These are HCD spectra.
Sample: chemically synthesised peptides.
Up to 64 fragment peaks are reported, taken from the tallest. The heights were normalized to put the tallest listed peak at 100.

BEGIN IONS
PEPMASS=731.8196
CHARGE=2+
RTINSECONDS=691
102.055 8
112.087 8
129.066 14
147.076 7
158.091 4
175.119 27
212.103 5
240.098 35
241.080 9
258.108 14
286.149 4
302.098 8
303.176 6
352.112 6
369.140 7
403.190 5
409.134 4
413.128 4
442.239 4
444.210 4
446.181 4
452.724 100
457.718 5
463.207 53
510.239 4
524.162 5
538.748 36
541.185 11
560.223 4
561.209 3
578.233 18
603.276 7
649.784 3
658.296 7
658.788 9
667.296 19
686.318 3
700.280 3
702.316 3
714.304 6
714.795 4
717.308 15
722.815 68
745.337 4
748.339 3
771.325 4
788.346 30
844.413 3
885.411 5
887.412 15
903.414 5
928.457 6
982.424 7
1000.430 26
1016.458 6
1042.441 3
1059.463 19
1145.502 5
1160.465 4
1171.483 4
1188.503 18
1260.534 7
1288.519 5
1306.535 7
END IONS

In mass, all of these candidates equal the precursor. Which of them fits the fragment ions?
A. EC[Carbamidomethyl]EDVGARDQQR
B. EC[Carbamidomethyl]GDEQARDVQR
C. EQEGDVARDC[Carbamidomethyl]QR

Select C (EQEGDVARDC[Carbamidomethyl]QR).

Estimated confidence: 99%
Assigned peaks: 102.055 a1+, 112.087 imm R-NH3, 158.091 y1-NH3+, 175.119 y1+, 240.098 b2-H2O+, 241.080 b2-NH3+, 258.108 b2+, 286.149 y2-NH3+, 302.098 internal-EGD, 303.176 y2+, 369.140 b3-H2O+, 403.190 y6++, 442.239 internal-DVAR, 444.210 y7-NH3++, 446.181 y3-NH3+, 452.724 y7++, 463.207 y3+, 510.239 y8++, 538.748 y9++, 541.185 b5-H2O+, 560.223 y4-H2O+, 561.209 y4-NH3+, 578.233 y4+, 658.296 y11-H2O++, 658.788 y11-NH3++, 667.296 y11++, 717.308 y5-NH3+, 722.815 parent-H2O++, 788.346 y6-NH3+, 885.411 b8+, 887.412 y7-NH3+, 982.424 b9-H2O+, 1000.430 b9+, 1059.463 y9-NH3+, 1160.465 b10+, 1188.503 y10-NH3+, 1288.519 b11+